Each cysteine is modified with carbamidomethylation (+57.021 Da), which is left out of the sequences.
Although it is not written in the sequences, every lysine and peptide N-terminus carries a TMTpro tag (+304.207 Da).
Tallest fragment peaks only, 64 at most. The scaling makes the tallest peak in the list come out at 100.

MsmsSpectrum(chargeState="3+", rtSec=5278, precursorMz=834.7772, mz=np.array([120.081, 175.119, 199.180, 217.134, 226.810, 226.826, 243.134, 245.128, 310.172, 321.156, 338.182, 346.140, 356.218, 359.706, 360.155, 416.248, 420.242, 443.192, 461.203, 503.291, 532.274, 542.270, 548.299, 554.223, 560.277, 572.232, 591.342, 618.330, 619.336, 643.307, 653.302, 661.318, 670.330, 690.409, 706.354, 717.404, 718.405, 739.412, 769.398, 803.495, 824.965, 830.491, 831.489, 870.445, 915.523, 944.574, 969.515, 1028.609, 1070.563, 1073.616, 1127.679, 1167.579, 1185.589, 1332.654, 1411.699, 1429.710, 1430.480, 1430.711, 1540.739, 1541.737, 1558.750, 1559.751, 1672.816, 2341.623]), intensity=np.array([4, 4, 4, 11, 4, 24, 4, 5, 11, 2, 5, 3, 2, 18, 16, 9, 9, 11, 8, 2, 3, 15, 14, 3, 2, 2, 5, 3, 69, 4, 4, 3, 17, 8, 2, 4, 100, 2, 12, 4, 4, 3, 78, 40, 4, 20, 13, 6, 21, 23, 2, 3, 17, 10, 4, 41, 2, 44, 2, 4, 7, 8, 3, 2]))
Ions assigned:
175.119 y(1)
338.182 y(2)
542.270 y(4)
670.330 y(5)
769.398 y(6)
870.445 y(7)
969.515 y(8)
1070.563 y(9)
1185.589 y(10)
1332.654 y(11)
1429.710 y(12)
1558.750 y(13)
420.242 b(1)
548.299 b(2)
619.336 b(3)
718.405 b(4)
831.489 b(5)
944.574 b(6)
1073.616 b(7)
321.156 y(2)-NH3
653.302 y(5)-NH3
1167.579 y(10)-H2O
1411.699 y(12)-H2O
706.354 y(12)-H2O(2+)
1540.739 y(13)-H2O
1541.737 y(13)-NH3
591.342 a(3)
690.409 a(4)
803.495 a(5)
217.134 int(PF-CO)
243.134 int(IE)
245.128 int(PF)
356.218 int(LIE)
360.155 int(PFD)
461.203 int(PFDT)
661.318 int(PFDTVT)
120.081 immonium F
1430.711 y(12) iso1
1559.751 y(13) iso1
Top candidate: DQAVLIEPFDTVTVQGFYR [0.99]
Calculated mass: 2501.3127 Da
Error: -1.2 ppm
Bond coverage: 17 of 18
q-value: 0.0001

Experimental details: The protease here was trypsin. Mass spectrometer: Orbitrap Fusion Lumos.